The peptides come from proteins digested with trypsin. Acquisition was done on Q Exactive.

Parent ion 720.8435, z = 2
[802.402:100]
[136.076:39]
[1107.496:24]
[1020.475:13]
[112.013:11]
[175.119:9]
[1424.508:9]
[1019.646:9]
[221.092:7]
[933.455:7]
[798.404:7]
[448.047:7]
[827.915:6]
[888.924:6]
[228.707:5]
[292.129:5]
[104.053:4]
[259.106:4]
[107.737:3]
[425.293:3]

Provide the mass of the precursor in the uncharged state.
1439.672 Da, found by subtracting 1.00728 from the m/z and multiplying the difference by 2.

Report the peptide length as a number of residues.
Its length is 13 residues.

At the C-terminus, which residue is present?
R, arginine.

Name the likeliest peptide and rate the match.
YGLSSMPSNESIR (confident)

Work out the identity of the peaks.
104.053	imm. M
136.076	imm. Y
175.119	y1
221.092	b2
802.402	y7
933.455	y8
1020.475	y9
1107.496	y10

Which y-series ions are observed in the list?
y1, y7, y8, y9 and y10.

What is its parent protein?
Transporter (TPE_0022, S5ZR67, Treponema pedis), residues 147 to 159.